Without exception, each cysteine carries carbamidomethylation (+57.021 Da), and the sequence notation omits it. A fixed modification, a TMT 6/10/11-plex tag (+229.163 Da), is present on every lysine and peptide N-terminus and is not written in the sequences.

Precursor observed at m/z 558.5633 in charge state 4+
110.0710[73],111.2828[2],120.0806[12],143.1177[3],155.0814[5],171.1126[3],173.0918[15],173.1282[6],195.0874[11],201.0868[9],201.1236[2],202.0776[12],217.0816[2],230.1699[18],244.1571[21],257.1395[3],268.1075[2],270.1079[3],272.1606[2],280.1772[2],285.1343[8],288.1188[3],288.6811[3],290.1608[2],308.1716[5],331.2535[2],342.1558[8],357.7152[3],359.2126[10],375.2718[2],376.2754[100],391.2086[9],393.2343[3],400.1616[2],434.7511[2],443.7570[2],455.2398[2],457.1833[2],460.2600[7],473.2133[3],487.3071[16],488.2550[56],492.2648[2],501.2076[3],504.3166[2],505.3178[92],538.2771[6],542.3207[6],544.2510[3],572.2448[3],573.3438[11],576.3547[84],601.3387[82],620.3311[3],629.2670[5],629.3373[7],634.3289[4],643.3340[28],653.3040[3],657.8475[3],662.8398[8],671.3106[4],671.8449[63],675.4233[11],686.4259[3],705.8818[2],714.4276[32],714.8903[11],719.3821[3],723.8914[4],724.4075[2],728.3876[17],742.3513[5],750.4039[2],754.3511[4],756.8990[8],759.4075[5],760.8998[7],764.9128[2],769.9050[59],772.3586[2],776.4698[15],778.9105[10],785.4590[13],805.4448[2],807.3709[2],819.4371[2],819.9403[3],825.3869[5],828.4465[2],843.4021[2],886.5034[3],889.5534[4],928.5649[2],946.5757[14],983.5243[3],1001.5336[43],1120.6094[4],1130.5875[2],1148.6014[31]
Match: EELLATDFHGITVAEK - 99%
PTMs: only the fixed ones; Chemical formula: C95[13C]8H165N21[15N]2O31; Calculated monoisotopic mass: 2230.2251 Da; Precursor mass error: -0.4 ppm; Bond coverage: 15 of 15; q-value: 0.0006; Stretches of unproven order: none
Identified fragments: 110.0710 -> immonium H | 120.0806 -> immonium F | 143.1177 -> internal GI-CO | 155.0814 -> internal AT-H2O | 171.1126 -> internal GI | 173.0918 -> internal AT | 173.1282 -> internal TV-CO | 195.0874 -> internal HG | 201.0868 -> internal AE | 201.1236 -> internal TV | 217.0816 -> internal TD | 230.1699 -> whole tag | 244.1571 -> y2-H2O^2+ | 257.1395 -> internal FH-CO | 270.1079 -> internal ATD-H2O | 272.1606 -> internal GIT | 285.1343 -> internal FH | 288.1188 -> internal ATD | 288.6811 -> y3^2+ | 308.1716 -> internal HGI | 342.1558 -> internal FHG | 359.2126 -> b1 | 376.2754 -> y1 | 400.1616 -> internal DFH | 455.2398 -> internal FHGI | 457.1833 -> internal DFHG | 460.2600 -> a2 | 487.3071 -> y2-H2O | 488.2550 -> b2 | 501.2076 -> internal TDFH | 505.3178 -> y2 | 542.3207 -> y8^2+ | 573.3438 -> a3 | 576.3547 -> y3 | 601.3387 -> b3 | 634.3289 -> b9-H2O^2+ | 643.3340 -> b9^2+ | 662.8398 -> b10-H2O^2+ | 671.8449 -> b10^2+ | 675.4233 -> y4 | 686.4259 -> a4 | 714.4276 -> b4 | 714.8903 -> y11-H2O^2+ | 719.3821 -> b11-H2O^2+ | 723.8914 -> y11^2+ | 728.3876 -> b11^2+ | 750.4039 -> y12-H2O^2+ | 759.4075 -> y12^2+ | 769.9050 -> b12-H2O^2+ | 776.4698 -> y5 | 778.9105 -> b12^2+ | 785.4590 -> b5 | 819.4371 -> b13-H2O^2+ | 819.9403 -> b13-H2O^2+ M+1 | 828.4465 -> b13^2+ | 886.5034 -> b6 | 889.5534 -> y6 | 928.5649 -> y7-H2O | 946.5757 -> y7 | 983.5243 -> b7-H2O | 1001.5336 -> b7 | 1120.6094 -> a8 | 1130.5875 -> b8-H2O | 1148.6014 -> b8

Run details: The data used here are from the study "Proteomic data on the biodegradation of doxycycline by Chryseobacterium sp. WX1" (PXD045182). Organism: Chryseobacterium sp. P567. Sample details: strain: WX1; material: cells; time: 24 h; medium: doxycycline degradation medium. The proteins were cleaved with trypsin. These are HCD spectra acquired on Orbitrap Exploris 480.